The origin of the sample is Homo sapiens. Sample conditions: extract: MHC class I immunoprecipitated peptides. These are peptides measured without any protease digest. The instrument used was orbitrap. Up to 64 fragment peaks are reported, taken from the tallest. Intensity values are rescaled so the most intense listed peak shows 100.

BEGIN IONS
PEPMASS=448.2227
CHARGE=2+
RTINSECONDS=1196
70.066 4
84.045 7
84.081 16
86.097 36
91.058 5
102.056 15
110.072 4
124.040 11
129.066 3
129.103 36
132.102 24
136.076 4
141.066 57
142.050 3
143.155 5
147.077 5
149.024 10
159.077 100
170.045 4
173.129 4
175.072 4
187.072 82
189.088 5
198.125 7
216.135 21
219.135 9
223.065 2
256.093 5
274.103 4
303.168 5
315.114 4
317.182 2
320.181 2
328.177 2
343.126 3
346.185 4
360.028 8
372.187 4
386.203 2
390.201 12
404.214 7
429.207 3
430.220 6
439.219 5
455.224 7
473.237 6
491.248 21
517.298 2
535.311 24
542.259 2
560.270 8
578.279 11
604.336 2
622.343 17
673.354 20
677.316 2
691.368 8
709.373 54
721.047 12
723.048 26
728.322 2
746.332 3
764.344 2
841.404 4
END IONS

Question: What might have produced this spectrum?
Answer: GESSSKTSI, confident

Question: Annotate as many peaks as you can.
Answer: {"y1": 132.102, "y2": 219.135, "y3": 320.181, "y5": 535.311, "y6": 622.343, "y7": 709.373, "b2": 187.072, "b3": 274.103, "b7": 677.316, "b8": 764.344, "y5-H2O": 517.298, "y6-H2O": 604.336, "y7-H2O": 691.368, "y7-H2O²⁺": 346.185, "b3-H2O": 256.093, "b4-H2O": 343.126, "b8-H2O": 746.332, "a2": 159.077, "precursor-H2O²⁺": 439.219, "int SS-CO": 147.077, "int SS": 175.072, "int TS": 189.088, "int SK-H2O": 198.125, "int SK": 216.135, "int SSK": 303.168, "int SKT": 317.182, "int SSSK": 390.201, "int SSKT": 404.214, "E-H2O immonium": 84.045, "K-NH3 immonium": 84.081, "L/I immonium": 86.097, "E immonium": 102.056}

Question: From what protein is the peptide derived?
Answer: Rho guanine nucleotide exchange factor 6 (ARHGEF6, Q15052), residues 766 to 774.

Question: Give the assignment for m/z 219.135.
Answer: The signal at m/z 219.135 corresponds to y2, namely the last 2 residues (SI), charge 1+.

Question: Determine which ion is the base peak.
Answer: The peak at m/z 159.077 is the ion a2, which here means the first 2 residues (GE), charge 1+, minus CO.